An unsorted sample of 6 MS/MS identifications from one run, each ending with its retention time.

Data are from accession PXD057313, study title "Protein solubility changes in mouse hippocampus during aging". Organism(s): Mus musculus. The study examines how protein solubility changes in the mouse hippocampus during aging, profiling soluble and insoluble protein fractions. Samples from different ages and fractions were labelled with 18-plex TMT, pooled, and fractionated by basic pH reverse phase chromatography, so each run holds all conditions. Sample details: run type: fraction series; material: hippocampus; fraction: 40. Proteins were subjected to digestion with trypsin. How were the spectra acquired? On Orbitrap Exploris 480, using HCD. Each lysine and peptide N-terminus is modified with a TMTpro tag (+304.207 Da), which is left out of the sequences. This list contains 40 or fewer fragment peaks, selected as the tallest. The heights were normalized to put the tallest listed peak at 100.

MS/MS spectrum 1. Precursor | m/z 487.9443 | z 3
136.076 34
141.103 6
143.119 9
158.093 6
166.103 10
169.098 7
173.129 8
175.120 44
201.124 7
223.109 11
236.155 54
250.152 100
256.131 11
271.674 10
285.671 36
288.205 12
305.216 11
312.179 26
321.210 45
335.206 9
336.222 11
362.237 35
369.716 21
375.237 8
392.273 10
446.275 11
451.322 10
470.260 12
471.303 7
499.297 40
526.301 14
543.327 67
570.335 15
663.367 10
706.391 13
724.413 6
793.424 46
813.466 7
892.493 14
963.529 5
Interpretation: GHAVSYPASIR
Confidence: near certain, 99%
Fragment ions: 136.076 [imm(Y)] | 141.103 [internal PA-CO] | 158.093 [y1-NH3] | 169.098 [internal PA] | 173.129 [internal SI-CO] | 175.120 [y1] | 201.124 [internal SI] | 250.152 [b2²⁺] | 256.131 [internal PAS] | 285.671 [b3²⁺] | 288.205 [y2] | 305.216 [intact tag] | 335.206 [b4²⁺] | 362.237 [b1] | 369.716 [b5-H2O²⁺] | 375.237 [y3] | 446.275 [y4] | 471.303 [a2] | 499.297 [b2] | 526.301 [y5-NH3] | 543.327 [y5] | 570.335 [b3] | 706.391 [y6] | 793.424 [y7] | 892.493 [y8] | 963.529 [y9]
RT (min): 42.6

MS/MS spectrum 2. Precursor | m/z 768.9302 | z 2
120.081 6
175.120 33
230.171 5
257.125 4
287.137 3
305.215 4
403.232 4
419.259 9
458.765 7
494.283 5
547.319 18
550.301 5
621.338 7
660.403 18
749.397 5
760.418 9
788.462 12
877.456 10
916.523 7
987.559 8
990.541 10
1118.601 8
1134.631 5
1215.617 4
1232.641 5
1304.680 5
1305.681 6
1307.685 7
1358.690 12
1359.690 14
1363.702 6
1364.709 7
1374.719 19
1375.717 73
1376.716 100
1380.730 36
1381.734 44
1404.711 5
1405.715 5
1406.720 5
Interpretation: NQIQQAFVER
Confidence: near certain, 99%
Fragment ions: 120.081 [imm(F)] | 175.120 [y1] | 287.137 [y2-NH3] | 305.215 [intact tag] | 403.232 [y3] | 419.259 [b1] | 547.319 [b2] | 550.301 [y4] | 621.338 [y5] | 660.403 [b3] | 749.397 [y6] | 760.418 [p-NH3²⁺] | 788.462 [b4] | 877.456 [y7] | 916.523 [b5] | 987.559 [b6] | 990.541 [y8] | 1118.601 [y9] | 1134.631 [b7]
RT (min): 86.1

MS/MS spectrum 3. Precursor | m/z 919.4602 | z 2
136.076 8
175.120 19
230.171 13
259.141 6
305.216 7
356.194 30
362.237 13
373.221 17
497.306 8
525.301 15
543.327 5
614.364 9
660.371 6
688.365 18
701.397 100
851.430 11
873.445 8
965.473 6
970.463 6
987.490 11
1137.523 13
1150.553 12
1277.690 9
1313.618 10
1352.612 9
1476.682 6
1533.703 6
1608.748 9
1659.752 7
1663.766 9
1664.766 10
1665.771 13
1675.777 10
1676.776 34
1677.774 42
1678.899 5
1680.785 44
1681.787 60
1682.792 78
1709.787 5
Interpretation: GYYYNGDSAGLPTR
Confidence: near certain, 99%
Fragment ions: 136.076 [imm(Y)] | 175.120 [y1] | 259.141 [y2-NH3] | 305.216 [intact tag] | 356.194 [y3-NH3] | 362.237 [b1] | 373.221 [y3] | 497.306 [a2] | 525.301 [b2] | 543.327 [y5] | 614.364 [y6] | 660.371 [a3] | 688.365 [b3] | 701.397 [y7] | 851.430 [b4] | 873.445 [y9] | 965.473 [b5] | 970.463 [y10-NH3] | 987.490 [y10] | 1137.523 [b7] | 1150.553 [y11] | 1313.618 [y12] | 1352.612 [b10] | 1476.682 [y13]
RT (min): 87.7

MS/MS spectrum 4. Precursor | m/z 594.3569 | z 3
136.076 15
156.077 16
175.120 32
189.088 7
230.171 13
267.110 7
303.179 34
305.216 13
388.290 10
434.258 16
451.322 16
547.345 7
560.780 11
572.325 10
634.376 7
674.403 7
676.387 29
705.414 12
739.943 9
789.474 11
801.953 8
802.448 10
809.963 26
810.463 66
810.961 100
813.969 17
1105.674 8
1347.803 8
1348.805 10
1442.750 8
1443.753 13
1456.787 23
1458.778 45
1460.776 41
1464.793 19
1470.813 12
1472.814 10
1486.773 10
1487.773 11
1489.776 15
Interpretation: ELELQKEQR
Confidence: near certain, 99%
Fragment ions: 175.120 [y1] | 303.179 [y2] | 305.216 [intact tag] | 434.258 [b1] | 547.345 [b2] | 674.403 [y8²⁺] | 676.387 [b3] | 739.943 [b7²⁺] | 789.474 [b4] | 1105.674 [y6] | 1347.803 [y8] | 1348.805 [y8 13C]
RT (min): 68.2

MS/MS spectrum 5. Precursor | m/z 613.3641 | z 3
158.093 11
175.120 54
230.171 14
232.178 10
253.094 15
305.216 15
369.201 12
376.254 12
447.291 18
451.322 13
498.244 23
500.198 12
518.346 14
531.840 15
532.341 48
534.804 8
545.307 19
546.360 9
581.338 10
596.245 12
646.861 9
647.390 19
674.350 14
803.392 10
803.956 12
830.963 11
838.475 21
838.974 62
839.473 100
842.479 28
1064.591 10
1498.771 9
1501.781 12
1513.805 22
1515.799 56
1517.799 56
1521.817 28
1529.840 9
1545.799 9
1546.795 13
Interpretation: AAVGKEEIQER
Confidence: near certain, 99%
Fragment ions: 158.093 [y1-NH3] | 175.120 [y1] | 305.216 [intact tag] | 376.254 [b1] | 447.291 [b2] | 518.346 [b5²⁺] | 545.307 [y4] | 546.360 [b3] | 646.861 [y8²⁺] | 647.390 [b7²⁺] | 674.350 [y5] | 803.392 [y6]
RT (min): 60.4

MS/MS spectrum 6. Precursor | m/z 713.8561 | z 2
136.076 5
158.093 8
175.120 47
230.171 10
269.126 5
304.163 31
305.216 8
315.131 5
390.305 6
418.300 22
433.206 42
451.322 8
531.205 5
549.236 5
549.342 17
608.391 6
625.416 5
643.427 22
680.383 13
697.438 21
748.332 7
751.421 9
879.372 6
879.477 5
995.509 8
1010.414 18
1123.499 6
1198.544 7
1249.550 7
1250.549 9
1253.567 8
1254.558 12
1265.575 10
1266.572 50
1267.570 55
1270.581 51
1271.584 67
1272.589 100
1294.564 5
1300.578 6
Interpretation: LMMAQDEER
Confidence: near certain, 99%
Fragment ions: 158.093 [y1-NH3] | 175.120 [y1] | 304.163 [y2] | 305.216 [intact tag] | 315.131 [internal AQD] | 390.305 [a1] | 418.300 [b1] | 433.206 [y3] | 531.205 [y4-NH3] | 549.342 [b2] | 680.383 [b3] | 751.421 [b4] | 879.477 [b5]
RT (min): 74.6